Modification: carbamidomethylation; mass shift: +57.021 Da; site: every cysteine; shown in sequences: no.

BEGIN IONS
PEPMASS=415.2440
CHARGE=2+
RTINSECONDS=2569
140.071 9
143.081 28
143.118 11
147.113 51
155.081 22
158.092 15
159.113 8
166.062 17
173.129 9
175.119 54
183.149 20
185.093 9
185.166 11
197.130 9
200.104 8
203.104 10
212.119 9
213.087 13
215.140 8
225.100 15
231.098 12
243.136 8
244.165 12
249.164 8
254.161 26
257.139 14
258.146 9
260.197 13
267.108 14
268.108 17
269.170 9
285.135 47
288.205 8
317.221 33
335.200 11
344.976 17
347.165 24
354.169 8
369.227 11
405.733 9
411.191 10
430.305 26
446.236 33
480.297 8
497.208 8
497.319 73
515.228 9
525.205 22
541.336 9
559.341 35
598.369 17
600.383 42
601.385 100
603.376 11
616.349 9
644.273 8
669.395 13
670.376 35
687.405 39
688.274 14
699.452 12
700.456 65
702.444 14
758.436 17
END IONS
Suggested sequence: AAQEIGIK [tentative]; else AAQELGIK [tentative]
Leucine and isoleucine cannot be told apart here.
Measured neutral mass: 828.473 Da
Fragment annotation, assuming the first: 147.113 y1; 260.197 y2; 317.221 y3; 430.305 y4; 559.341 y5; 687.405 y6; 758.436 y7; 143.081 b2; 541.336 y5-H2O; 669.395 y6-H2O; 670.376 y6-NH3; 335.200 y6-H2O++

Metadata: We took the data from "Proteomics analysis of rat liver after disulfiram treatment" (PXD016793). In terms of species, the sample is from Rattus norvegicus. Sample details: strain: Sprague-Dawley; material: liver; treatment: none (standard diet alone); dose: 0 mg/kg body weight; medium: standard diet; time: 12 weeks. The digestion used trypsin. Instrument: Q Exactive; fragmentation: HCD.